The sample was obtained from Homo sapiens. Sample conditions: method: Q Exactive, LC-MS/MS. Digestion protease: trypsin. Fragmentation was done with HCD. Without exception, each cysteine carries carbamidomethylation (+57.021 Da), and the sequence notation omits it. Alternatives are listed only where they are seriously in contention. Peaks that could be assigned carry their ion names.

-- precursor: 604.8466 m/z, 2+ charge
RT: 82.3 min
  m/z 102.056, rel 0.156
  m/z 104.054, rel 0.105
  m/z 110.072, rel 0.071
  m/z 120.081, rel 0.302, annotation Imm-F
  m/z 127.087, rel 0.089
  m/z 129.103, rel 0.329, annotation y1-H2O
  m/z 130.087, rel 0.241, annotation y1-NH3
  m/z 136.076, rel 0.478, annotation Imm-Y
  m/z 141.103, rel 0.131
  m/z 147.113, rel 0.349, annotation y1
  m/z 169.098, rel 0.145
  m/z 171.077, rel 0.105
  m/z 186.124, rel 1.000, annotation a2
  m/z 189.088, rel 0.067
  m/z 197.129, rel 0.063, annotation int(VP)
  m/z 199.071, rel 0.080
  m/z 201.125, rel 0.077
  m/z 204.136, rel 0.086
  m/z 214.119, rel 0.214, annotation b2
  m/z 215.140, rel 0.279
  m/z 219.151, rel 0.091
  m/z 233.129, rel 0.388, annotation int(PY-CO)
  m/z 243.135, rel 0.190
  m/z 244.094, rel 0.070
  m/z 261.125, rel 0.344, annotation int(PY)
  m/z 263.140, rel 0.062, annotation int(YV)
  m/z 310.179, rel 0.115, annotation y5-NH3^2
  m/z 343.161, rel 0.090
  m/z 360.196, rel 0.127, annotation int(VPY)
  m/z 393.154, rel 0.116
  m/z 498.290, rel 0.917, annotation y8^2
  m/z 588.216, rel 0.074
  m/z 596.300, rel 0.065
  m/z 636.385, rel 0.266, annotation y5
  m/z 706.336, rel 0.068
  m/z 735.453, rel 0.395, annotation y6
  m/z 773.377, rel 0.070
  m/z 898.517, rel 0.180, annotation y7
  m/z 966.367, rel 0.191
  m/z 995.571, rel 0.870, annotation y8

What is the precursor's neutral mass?
1207.679 Da, found by subtracting 1.00728 from the m/z and multiplying the difference by 2.

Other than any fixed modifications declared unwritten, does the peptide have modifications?
None to report.

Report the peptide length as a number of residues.
Residues: 10.

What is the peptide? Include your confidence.
#1 NVPYVFVRSK (almost certain, 99%)